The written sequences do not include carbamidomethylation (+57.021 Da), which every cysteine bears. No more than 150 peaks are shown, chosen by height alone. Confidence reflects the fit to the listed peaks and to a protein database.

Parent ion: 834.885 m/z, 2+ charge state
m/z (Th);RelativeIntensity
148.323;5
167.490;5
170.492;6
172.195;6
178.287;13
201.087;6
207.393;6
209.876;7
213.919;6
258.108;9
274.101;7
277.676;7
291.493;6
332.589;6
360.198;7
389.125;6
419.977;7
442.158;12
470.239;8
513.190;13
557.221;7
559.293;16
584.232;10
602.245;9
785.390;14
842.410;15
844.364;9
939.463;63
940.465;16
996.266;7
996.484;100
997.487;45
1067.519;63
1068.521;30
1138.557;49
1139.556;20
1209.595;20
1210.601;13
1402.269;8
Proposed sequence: SDGEAAAAGPGPEGAAGGAR [0.99]
Chemical formula: C66H105N23O28; Theoretical neutral mass: 1667.7499 Da; Matched intensity: 82%; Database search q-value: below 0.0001; Species: Zalophus californianus; Residues whose order the peaks leave open: S1-E4, P12-E13, G14-A16, G17-R20
Fragment matches: [(996.484, "y12"), (1067.519, "y13"), (939.463, "y11"), (1138.557, "y14"), (997.487, "y12 M+1"), (1068.521, "y13 M+1"), (1209.595, "y15"), (1139.556, "y14 M+1"), (559.293, "y7"), (940.465, "y11 M+1"), (842.410, "y10"), (785.390, "y9"), (1210.601, "y15 M+1"), (513.190, "b6-H2O"), (442.158, "b5-H2O"), (584.232, "b7-H2O"), (602.245, "b7"), (258.108, "internal GEA"), (470.239, "y11 2+"), (360.198, "y4"), (389.125, "b4"), (201.087, "internal EA")]

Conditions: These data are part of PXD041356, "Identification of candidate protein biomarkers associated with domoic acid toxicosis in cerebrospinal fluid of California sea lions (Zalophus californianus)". This sample is of Zalophus californianus origin. Post-mortem CSF (100 µg protein) lysed in SDS/TEAB, reduced with DTT, alkylated with chloroacetamide, S-Trap trypsin digestion, C18 cleanup; nano-LC C18 65 min gradient on Orbitrap Fusion Lumos, positive mode, DDA with HCD. Recorded for this sample: material: cerebrospinal fluid; setting: stranded animals in rehabilitation, collected post-mortem. For digestion, trypsin was used. MS used: Orbitrap Fusion Lumos.